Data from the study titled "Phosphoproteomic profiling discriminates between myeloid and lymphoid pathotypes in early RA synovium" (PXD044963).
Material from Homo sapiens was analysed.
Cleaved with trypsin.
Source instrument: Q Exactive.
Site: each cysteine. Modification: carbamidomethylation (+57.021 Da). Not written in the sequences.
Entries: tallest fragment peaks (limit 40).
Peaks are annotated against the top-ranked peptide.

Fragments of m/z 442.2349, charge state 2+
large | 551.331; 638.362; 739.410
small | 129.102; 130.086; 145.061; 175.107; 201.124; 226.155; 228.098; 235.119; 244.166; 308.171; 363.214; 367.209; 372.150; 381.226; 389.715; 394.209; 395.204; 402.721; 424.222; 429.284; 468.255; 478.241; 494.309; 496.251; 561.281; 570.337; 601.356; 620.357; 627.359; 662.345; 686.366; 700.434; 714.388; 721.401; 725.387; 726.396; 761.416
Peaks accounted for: 244.17 = y2, 381.23 = y3, 494.31 = y4, 551.33 = y5, 638.36 = y6, 739.41 = y7, 145.06 = b1, 129.10 = y1-H2O, 130.09 = y1-NH3, 226.16 = y2-H2O, 363.21 = y3-H2O, 620.36 = y6-H2O, 721.40 = y7-H2O, 228.10 = b2-H2O, 372.15 = b4-H2O, 235.12 = internal HP, 308.17 = internal GIH, 395.20 = internal SGIH
Likeliest peptide: [+43.0058]-TTSGIHPK 85%
PTMs: carbamylation on the N-terminus; Chemical formula: C37H62N12O13; Theoretical neutral mass: 882.4559 Da; Mass error: -0.8 ppm; Share of listed intensity explained: 66%; Taxon: Homo sapiens; Precursor neutral mass: 882.455 Da; Residues the ladder does not order: P7-K8